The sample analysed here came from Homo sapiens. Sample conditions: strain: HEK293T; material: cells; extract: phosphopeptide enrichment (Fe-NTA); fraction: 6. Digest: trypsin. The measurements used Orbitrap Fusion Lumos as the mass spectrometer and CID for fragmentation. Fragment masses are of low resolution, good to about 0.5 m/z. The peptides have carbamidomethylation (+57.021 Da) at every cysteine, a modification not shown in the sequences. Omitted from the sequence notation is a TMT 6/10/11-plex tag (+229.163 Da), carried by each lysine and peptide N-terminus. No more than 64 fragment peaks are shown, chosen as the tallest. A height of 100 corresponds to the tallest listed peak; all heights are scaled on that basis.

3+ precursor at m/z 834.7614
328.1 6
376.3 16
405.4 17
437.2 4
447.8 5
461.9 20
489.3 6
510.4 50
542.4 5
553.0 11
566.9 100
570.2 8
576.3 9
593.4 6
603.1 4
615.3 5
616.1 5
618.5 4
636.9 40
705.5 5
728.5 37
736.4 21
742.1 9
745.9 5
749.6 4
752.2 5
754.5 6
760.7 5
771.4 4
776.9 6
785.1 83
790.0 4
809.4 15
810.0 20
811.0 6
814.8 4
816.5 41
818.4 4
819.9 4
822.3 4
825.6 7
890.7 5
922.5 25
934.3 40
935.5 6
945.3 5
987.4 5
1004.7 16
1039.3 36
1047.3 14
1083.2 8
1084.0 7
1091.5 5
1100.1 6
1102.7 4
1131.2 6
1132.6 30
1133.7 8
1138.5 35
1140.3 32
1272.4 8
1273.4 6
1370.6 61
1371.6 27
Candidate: HLLTDLPLPPELPGGDLS[Phospho]PPD
Conf.: 99%
Modified residues: phosphorylation on S18 | Matched intensity: 59% | Bonds covered: 10 of 20 | From protein: Cyclin-dependent kinase 12 (CDK12, Q9NYV4) | Residues: 664-684 | Taxon: Homo sapiens | Precursor neutral mass: 2501.262 Da | Specificity: one end was not made by the enzyme | Order not shown by the fragments: H1-L3, T4-D5, P10-E11, P13-L17, P19-D21
Peaks accounted for:
* 328.1 = y3+
* 405.4 = b5++
* 461.9 = b6++
* 510.4 = b7++
* 566.9 = b8++
* 593.4 = b3+
* 615.3 = b9++
* 728.5 = b11++
* 785.1 = b12++
* 809.4 = b5+
* 922.5 = b6+
* 934.3 = y9+
* 1004.7 = b17++
* 1039.3 = b18-H3PO4++
* 1047.3 = y10+
* 1132.6 = b8+
* 1133.7 = b8+ iso1
* 1370.6 = y13+
* 1371.6 = y13+ iso1